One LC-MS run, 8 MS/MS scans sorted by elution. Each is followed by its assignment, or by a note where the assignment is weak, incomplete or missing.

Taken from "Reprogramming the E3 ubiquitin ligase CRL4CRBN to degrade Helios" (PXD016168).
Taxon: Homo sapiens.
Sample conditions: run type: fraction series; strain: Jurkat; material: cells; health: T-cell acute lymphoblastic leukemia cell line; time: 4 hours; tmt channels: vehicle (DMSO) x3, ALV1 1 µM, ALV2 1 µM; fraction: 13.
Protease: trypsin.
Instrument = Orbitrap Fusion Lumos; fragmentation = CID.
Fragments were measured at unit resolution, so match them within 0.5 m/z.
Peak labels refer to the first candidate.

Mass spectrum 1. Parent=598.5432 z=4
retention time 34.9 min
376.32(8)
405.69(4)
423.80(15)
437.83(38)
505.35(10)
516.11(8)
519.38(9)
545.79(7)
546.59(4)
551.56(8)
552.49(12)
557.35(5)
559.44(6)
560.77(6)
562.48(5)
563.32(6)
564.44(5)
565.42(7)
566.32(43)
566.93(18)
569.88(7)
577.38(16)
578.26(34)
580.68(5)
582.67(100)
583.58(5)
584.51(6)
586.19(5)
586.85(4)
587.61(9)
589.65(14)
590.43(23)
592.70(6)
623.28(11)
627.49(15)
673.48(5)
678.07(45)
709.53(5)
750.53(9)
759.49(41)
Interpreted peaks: [(376.32, "y1 +K(+229.16)"), (505.35, "y2 +E"), (627.49, "y8++"), (678.07, "y9++ +T"), (552.49, "y11+++ +HY"), (590.43, "y13+++ +GG"), (623.28, "b3 +(+229.16)-M(+15.99)MN(+0.98)"), (519.38, "b7++"), (569.88, "b8++ +T"), (437.83, "b6++ or y5++"), (750.53, "b11-H2O++ or y10-H2O++"), (759.49, "y10++ or b11++")]
Suggested sequence: (+229.16)-M(+15.99)MN(+0.98)GGHYTYSENRVEK(+229.16) (prob. 0.70); alternatively (+229.16)-MM(+15.99)N(+0.98)GGHYTYSENRVEK(+229.16) (prob. 0.25)
Observed mass: 2390.144 Da

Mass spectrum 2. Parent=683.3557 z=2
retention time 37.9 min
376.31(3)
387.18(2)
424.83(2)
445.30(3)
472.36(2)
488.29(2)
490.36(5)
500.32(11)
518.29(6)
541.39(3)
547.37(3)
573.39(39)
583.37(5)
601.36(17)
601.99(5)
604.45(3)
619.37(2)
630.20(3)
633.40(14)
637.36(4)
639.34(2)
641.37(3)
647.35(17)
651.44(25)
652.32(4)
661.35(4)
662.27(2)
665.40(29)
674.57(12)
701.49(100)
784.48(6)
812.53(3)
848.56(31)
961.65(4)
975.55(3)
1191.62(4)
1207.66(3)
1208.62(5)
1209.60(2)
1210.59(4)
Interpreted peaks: [(376.31, "y1 +K(+229.16)"), (490.36, "y2 +N"), (547.37, "y3 +G"), (604.45, "y4 +G"), (701.49, "y5 +P"), (848.56, "y6 +M(+15.99)"), (424.83, "y6++"), (961.65, "y7 +L"), (573.39, "y9++ +PS"), (601.99, "y10++ +G"), (518.29, "b5"), (665.40, "b6 +M(+15.99)"), (472.36, "y2-H2O"), (387.18, "b4-H2O"), (500.32, "b5-H2O"), (647.35, "b6-H2O"), (637.36, "a6"), (674.57, "parent-H2O++")]
Suggested sequence: YGPSLM(+15.99)PGGNK(+229.16) (prob. 0.99)
Molecular formula: C57[13C]4H97N14[15N]O18S | Observed mass: 1364.697 Da

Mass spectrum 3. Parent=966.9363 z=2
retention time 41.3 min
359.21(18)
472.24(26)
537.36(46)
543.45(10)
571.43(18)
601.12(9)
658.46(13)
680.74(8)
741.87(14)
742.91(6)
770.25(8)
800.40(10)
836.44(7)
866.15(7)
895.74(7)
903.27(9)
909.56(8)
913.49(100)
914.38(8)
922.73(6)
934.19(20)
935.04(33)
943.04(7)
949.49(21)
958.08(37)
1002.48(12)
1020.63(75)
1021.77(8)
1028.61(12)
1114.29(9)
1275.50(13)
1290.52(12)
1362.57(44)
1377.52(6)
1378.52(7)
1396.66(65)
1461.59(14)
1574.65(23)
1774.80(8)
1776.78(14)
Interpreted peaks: [(537.36, "y4"), (913.49, "y7 +C(+57.02)TD"), (1028.61, "y8 +N(+0.98)"), (1275.50, "y10 +C(+57.02)S"), (1362.57, "y11 +S"), (1461.59, "y12 +V"), (1574.65, "y13 +L"), (359.21, "b1 +(+229.16)-E"), (472.24, "b2 +L"), (571.43, "b3 +V"), (658.46, "b4 +S"), (1020.63, "b7 +C(+57.02)SN(+0.98)"), (1396.66, "b10 +C(+57.02)TD"), (800.40, "b5-H2O"), (1002.48, "b7-H2O"), (1378.52, "b10-H2O"), (543.45, "a3"), (958.08, "parent-H2O++"), (914.38, "y7 M+1"), (1021.77, "b7 M+1")]
Suggested sequence: (+229.16)-ELVSC(+57.02)SN(+0.98)C(+57.02)TDYQAR (prob. 0.99)
Molecular formula: C75[13C]4H126N21[15N]O30S2 | Observed mass: 1931.858 Da

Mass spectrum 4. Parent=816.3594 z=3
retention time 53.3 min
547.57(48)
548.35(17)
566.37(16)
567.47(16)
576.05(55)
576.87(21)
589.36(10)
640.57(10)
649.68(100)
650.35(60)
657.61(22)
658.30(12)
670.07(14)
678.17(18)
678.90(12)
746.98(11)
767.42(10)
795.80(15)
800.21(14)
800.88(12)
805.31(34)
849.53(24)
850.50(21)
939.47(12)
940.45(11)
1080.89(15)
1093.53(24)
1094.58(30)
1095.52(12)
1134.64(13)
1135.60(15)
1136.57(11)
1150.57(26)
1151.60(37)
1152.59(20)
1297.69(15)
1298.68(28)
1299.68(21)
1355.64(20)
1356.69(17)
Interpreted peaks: [(566.37, "y6"), (767.42, "y9 +GGS"), (939.47, "y11 +GS(+27.99)"), (1093.53, "y13 +PG"), (547.57, "y13++"), (1150.57, "y14 +G"), (576.05, "y14++"), (657.61, "y15++ +Y"), (800.21, "y19++"), (589.36, "b4"), (849.53, "b6 +PY"), (1134.64, "b10"), (1297.69, "b11 +Y"), (678.17, "b12++ +G")]
Suggested sequence: (+229.16)-NMGGPYGGGNYGPGGS(+27.99)GGSGGYGGR (prob. 0.30); alternatively (+229.16)-NMGGPYGGGNYGPGGSGGS(+27.99)GGYGGR (prob. 0.10)
Observed mass: 2446.056 Da

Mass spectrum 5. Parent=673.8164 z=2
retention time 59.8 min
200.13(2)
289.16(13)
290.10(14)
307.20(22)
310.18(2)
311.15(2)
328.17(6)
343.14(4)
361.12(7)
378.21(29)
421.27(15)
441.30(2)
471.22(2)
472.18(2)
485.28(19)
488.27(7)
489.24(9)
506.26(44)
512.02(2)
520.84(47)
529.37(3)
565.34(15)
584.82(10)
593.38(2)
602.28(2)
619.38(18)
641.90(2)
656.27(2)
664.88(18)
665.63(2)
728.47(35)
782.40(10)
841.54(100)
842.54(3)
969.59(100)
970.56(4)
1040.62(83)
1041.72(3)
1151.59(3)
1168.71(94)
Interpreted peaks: [(307.20, "y2 +QC(+57.02)"), (378.21, "y3 +A"), (506.26, "y4 +Q"), (619.38, "y5 +I"), (782.40, "y6 +Y"), (565.34, "b3 +(+229.16)-DGY"), (728.47, "b4 +Y"), (841.54, "b5 +I"), (969.59, "b6 +Q"), (1040.62, "b7 +A"), (1168.71, "b8 +Q"), (289.16, "y2-H2O"), (290.10, "y2-NH3"), (361.12, "y3-NH3"), (488.27, "y4-H2O"), (489.24, "y4-NH3"), (602.28, "y5-NH3"), (1151.59, "b8-NH3"), (664.88, "parent-H2O++"), (842.54, "b5 M+1"), (970.56, "b6 M+1"), (1041.72, "b7 M+1")]
Suggested sequence: (+229.16)-DGYYIQAQC(+57.02) (prob. 0.99)
Molecular formula: C56[13C]4H88N13[15N]O19S | Observed mass: 1345.618 Da

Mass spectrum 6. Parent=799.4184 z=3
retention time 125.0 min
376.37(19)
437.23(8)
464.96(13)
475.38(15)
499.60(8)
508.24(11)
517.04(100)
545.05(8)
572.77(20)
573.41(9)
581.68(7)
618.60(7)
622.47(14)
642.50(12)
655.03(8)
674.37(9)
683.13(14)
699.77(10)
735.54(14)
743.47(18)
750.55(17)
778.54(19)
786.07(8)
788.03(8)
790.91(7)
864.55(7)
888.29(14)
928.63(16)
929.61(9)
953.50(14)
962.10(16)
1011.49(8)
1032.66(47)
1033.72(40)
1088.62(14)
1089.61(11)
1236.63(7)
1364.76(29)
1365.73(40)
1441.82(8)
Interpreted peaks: [(376.37, "y1 +K(+229.16)"), (475.38, "y2 +V"), (622.47, "y3 +M(+15.99)"), (750.55, "y4 +Q"), (864.55, "y5 +N"), (1032.66, "y7 +PA"), (517.04, "y7++"), (581.68, "y8++ +E"), (655.03, "y9++ +F"), (642.50, "b4"), (743.47, "b5 +T"), (928.63, "b7 +NA"), (464.96, "b7++"), (1088.62, "b8 +C(+57.02)"), (545.05, "b8++"), (618.60, "b9++ +F"), (1364.76, "b10 +E"), (683.13, "b10++"), (888.29, "b14++"), (929.61, "b7 M+1"), (1089.61, "b8 M+1")]
Suggested sequence: (+229.16)-VAEITNAC(+57.02)FEPANQM(+15.99)VK(+229.16) (prob. 0.99)
Molecular formula: C98[13C]8H172N24[15N]2O32S2 | Observed mass: 2395.233 Da

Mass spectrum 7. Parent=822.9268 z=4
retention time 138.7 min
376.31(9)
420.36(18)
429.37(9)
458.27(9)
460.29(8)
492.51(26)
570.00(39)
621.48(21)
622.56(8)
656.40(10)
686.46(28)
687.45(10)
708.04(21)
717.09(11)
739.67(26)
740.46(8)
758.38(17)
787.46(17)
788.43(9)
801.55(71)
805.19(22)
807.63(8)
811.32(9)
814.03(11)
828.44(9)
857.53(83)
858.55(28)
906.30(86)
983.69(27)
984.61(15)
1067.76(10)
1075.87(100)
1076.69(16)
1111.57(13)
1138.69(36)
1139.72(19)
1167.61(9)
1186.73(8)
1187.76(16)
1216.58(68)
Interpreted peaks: [(460.29, "y4"), (686.46, "y6 +PE"), (787.46, "y7 +T"), (983.69, "y9 +PV"), (492.51, "y9++"), (1111.57, "y10 +Q"), (906.30, "y17++"), (1075.87, "y20++ +PEL"), (1167.61, "y22++ +IA"), (1216.58, "y23++ +P"), (758.38, "b5"), (1067.76, "b8 +VPI"), (1138.69, "b9 +A"), (739.67, "b12++ +PEL"), (857.53, "b6 or y16++"), (687.45, "y6 M+1"), (788.43, "y7 M+1"), (984.61, "y9 M+1"), (1139.72, "b9 M+1")]
Suggested sequence: (+229.16)-NPESTVPIAPELPPSTSTEQPVTPEPTSR picked at isotope +1 (prob. 0.85)
Molecular formula: C140[13C]4H232N35[15N]O51 | Observed mass: 3287.678 Da (M+1 peak)

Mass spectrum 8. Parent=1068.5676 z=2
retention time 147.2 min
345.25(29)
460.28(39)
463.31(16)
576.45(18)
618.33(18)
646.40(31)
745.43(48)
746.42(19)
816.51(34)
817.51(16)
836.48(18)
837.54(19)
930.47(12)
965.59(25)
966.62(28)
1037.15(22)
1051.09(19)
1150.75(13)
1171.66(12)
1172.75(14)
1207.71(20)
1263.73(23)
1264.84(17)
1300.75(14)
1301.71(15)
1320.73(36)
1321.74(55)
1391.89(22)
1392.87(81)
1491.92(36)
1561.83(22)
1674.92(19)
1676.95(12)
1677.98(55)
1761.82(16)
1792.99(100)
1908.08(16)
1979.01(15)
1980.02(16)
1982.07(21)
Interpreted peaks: [(463.31, "y2 +SK(+229.16)"), (576.45, "y3 +L"), (836.48, "y5 +ME"), (965.59, "y6 +E"), (1263.73, "y10"), (1320.73, "y11 +G"), (1391.89, "y12 +A"), (1676.95, "y15 +SVV"), (345.25, "b1 +(+229.16)-N(+0.98)"), (460.28, "b2 +D"), (646.40, "b4 +SV"), (745.43, "b5 +V"), (816.51, "b6 +A"), (930.47, "b8 +GG"), (1171.66, "b11 +GAI"), (1300.75, "b12 +E"), (618.33, "a4"), (746.42, "b5 M+1"), (817.51, "b6 M+1"), (1264.84, "y10 M+1")]
Suggested sequence: (+229.16)-N(+0.98)DSVVAGGGAIEMELSK(+229.16) (prob. 0.95)
Molecular formula: C85[13C]8H156N20[15N]2O32S | Observed mass: 2135.121 Da